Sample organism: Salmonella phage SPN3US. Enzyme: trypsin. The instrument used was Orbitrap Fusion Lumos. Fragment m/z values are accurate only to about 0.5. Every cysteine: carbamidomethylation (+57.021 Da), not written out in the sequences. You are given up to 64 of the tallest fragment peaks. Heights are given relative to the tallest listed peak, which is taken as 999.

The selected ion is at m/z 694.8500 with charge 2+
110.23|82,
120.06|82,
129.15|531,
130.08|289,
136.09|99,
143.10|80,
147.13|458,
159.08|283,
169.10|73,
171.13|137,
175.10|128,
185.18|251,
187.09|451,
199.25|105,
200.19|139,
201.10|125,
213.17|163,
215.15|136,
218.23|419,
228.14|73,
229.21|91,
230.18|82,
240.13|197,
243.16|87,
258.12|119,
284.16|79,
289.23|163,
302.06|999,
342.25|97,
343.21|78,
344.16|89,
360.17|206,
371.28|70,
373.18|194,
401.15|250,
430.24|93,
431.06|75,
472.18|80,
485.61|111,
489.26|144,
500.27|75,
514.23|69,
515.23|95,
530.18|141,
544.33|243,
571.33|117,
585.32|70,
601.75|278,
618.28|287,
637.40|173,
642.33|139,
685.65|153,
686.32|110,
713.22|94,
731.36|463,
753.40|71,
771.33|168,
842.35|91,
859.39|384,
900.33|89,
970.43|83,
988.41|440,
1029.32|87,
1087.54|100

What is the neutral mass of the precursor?
Subtract 1.00728 from the m/z and multiply the result by 2: 1387.685 Da.

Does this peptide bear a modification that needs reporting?
No.

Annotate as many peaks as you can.
y1 147.13
y2 218.23
y3 289.23
y4 360.17
y5 489.26
y6 618.28
y7 731.36
y8 859.39
y8++ 430.24
y9 988.41
y10 1087.54
y10++ 544.33
y11++ 601.75
y12++ 637.40
b2 187.09
b3 302.06
b4 401.15
b5 530.18
b7 771.33
b8 900.33
b9 1029.32
b9++ 515.23
y1-H2O 129.15
y2-H2O 200.19
y4-H2O 342.25
y5-NH3 472.18
b2-H2O 169.10
b3-H2O 284.16
b7-H2O 753.40
a2 159.08
a4 373.18

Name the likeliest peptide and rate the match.
DADVEKLEEAAAK (99%)

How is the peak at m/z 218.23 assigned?
The peak at m/z 218.23 belongs to y2, i.e. the last 2 residues (AK), charge 1+.

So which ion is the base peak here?
You are looking at b3 at m/z 302.06, which corresponds to the first 3 residues (DAD), charge 1+.

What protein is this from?
Uncharacterized protein (SPN3US_0053, G5DEE6), residues 348 to 360.

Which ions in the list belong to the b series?
b2, b3, b4, b5, b7, b8 and b9.